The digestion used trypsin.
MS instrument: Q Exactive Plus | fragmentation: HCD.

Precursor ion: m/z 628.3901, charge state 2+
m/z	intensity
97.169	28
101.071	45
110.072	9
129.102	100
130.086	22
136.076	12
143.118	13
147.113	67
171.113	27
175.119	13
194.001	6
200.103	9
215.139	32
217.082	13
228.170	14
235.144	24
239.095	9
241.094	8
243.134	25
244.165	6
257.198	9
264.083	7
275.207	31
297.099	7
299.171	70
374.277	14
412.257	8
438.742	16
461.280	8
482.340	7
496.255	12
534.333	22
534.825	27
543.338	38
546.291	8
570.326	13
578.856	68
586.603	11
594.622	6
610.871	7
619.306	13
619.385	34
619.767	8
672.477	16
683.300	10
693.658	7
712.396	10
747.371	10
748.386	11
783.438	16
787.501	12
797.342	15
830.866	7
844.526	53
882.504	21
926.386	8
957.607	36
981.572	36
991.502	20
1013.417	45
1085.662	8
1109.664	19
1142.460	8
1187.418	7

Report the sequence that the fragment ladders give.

Since the precursor at m/z 628.3901 has charge 2+, its neutral mass is 1254.766 Da.

y ions: C-terminus first, starting mass water plus a proton (19.018):
y1 147.113: +128.095 = K
y2 275.207: +128.094 = K
y3 374.277: +99.070 = V
y? 672.477: +298.200 = a stretch of undetermined residues
y? 787.501: +115.024 = D
y? 844.526: +57.025 = G
y? 957.607: +113.081 = L/I
y? 1085.662: +128.055 = Q
Step from the final y ion to the whole peptide (MH+): 170.11 = a gap consistent with A + V, or G + L/I

The b ladder begins at 1.007 (a proton) and is read from the N-terminus:
b2 171.113: +170.106 = a gap consistent with A + V, or G + L/I
b3 299.171: +128.058 = Q
b4 412.257: +113.086 = L/I
b? 712.396: +300.139 = a gap consistent with H + Y, or N + W
b? 783.438: +71.042 = A
b? 882.504: +99.066 = V
b? 981.572: +99.068 = V
b? 1109.664: +128.092 = K
End of the b ladder to MH+ - H2O: 128.10 = K

Given the precursor mass, the b ion at 712.396 and the y ion at 672.477 break bonds that are 128.09 apart: K

So far the sequence reads (170.106 Da)QLGDKAVVKK, with masses in place of the unread parts. Each L may be isoleucine.

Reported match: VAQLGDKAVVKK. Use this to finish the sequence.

The gap of 170.106 is VA, calculated 170.106.
Its calculated mass is 1254.766 Da, and the precursor gives 1254.766.

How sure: high
Fragment ions: 129.102 = y1-H2O+, 299.171 = b3+, 578.856 = y11++, 147.113 = y1+, 844.526 = y8+, 101.071 = immonium Q, 543.338 = y10++, 957.607 = y9+, 981.572 = b10+, 619.385 = parent-H2O++, 275.207 = y2+, 171.113 = b2+, 534.825 = y10-NH3++, 130.086 = y1-NH3+, 534.333 = y10-H2O++, 882.504 = b9+, 1109.664 = b11+, 672.477 = y6+, 783.438 = b8+, 228.170 = int. VK, 374.277 = y3+, 143.118 = a2+, 787.501 = y7+, 712.396 = b7+, 200.103 = int. AQ, 257.198 = y2-H2O+, 1085.662 = y10+, 412.257 = b4+